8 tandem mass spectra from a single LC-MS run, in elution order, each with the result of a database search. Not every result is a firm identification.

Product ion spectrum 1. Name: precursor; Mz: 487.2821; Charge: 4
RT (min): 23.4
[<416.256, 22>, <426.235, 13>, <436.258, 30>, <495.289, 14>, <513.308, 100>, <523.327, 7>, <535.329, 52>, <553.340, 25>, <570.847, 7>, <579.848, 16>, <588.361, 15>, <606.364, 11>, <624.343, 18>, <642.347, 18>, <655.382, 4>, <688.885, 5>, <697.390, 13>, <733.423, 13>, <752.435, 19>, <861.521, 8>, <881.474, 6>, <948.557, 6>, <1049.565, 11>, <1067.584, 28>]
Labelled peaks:
416.256  y4
426.235  int. PVTQ
436.258  b4-H2O
495.289  y5-H2O
513.308  y5
523.327  int. PVPTK
535.329  b5-H2O
553.340  b5
579.848  b11-H2O++
606.364  y17+++
624.343  y6-H2O
642.347  y6
688.885  y13-NH3++
697.390  y13++
733.423  b7-H2O
861.521  b8-H2O
1049.565  y10-H2O
1067.584  y10
Ranked matches:
- EVKPVPTKPVTQEPTAPK 0.90
Error: +5.6 ppm; Bonds covered: 6 of 17; Residues the ladder does not order: V2-V5, P6-K8, P9-Q12, T15-K18

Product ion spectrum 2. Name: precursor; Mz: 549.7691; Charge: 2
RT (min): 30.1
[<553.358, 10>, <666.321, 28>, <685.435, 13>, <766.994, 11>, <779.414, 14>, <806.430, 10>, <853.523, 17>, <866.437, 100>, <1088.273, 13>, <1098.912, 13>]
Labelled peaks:
666.321  y5
779.414  y6
866.437  y7
Ranked matches:
- TMSIYNVDR 0.90
Error: +5.6 ppm; Bonds covered: 3 of 8; Residues the ladder does not order: T1-M2, Y5-R9

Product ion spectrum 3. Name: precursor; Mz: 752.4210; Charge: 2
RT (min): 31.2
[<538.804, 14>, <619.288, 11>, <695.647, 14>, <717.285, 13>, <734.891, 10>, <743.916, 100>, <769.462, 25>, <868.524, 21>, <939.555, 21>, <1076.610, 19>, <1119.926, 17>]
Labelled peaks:
538.804  y10++
619.288  b6-NH3
743.916  prec-NH3++
769.462  y7
868.524  y8
939.555  y9
1076.610  y10
Ranked matches:
- QEGLHAVIVEVGPR 0.90
Error: +4.6 ppm; Bonds covered: 4 of 13; Residues the ladder does not order: Q1-L4, I8-R14

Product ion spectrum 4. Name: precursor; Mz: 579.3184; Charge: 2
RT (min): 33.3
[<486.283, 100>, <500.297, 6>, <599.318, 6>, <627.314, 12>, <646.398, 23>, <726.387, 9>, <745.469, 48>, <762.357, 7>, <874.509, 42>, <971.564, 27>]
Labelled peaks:
486.283  y9++
646.398  y6
745.469  y7
874.509  y8
971.564  y9
Ranked matches:
- GEPEVGMLVVK 0.90
Error: +5.2 ppm; Bonds covered: 4 of 10; Residues the ladder does not order: G1-E2, G6-K11

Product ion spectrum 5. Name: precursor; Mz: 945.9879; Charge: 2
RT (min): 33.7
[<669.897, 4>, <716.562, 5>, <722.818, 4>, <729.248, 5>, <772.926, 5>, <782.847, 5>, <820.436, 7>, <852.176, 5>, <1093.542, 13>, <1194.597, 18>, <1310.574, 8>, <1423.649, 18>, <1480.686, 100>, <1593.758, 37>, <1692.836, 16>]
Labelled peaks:
1423.649  y12
1480.686  y13
1593.758  y14
Ranked matches:
- LLAIGC(+57.02)SDNSLSIWDVK 0.60

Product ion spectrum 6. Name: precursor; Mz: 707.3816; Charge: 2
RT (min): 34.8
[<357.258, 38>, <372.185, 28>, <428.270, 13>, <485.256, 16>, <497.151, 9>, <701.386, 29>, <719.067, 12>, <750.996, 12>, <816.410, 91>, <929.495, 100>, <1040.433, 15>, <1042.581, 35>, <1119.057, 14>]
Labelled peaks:
485.256  b4
701.386  y7
816.410  y8
929.495  y9
1042.581  y10
Ranked matches:
- EELLLDGSEAPIK 0.90
Error: +6.2 ppm; Bonds covered: 4 of 12; Residues the ladder does not order: E1-L3, G7-K13

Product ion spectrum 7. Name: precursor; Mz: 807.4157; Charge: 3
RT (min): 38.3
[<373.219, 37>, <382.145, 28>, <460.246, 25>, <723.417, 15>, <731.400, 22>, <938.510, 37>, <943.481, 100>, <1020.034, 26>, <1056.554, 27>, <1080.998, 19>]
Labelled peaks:
382.145  b3
460.246  y4
731.400  y7
938.510  y18++
943.481  y9
1020.034  y19++
1056.554  y10
Ranked matches:
- M(+15.99)SFYTGLGIHQLLPDGTLSPEK 0.90
Error: +6.6 ppm; Bonds covered: 6 of 21; Residues the ladder does not order: M1-F3, T5-L12, P14-D15, G16-L18, S19-K22

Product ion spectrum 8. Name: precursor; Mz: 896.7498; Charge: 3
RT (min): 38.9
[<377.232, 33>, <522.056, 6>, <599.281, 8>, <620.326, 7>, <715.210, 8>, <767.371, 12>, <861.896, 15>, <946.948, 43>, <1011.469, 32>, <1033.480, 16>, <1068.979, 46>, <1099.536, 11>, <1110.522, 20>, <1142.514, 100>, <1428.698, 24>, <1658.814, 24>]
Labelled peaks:
620.326  y6
767.371  y7
861.896  y15++
946.948  y17++
1011.469  y18++
1033.480  y9
1068.979  y19++
1110.522  y20-CH4SO++
1142.514  y20++
1428.698  y13-CH4SO
Ranked matches:
- FSGIFDEGLTESQMIEHM(+15.99)SDLASK 0.85
Error: +6.7 ppm; Bonds covered: 8 of 23; Residues the ladder does not order: F1-I4, G8-L9, T10-I15, E16-H17, S19-K24

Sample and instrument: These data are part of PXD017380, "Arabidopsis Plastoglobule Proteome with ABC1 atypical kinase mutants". Species sampled: Arabidopsis thaliana. The protein sample was treated with trypsin for digestion. For these measurements the instrument was Q Exactive.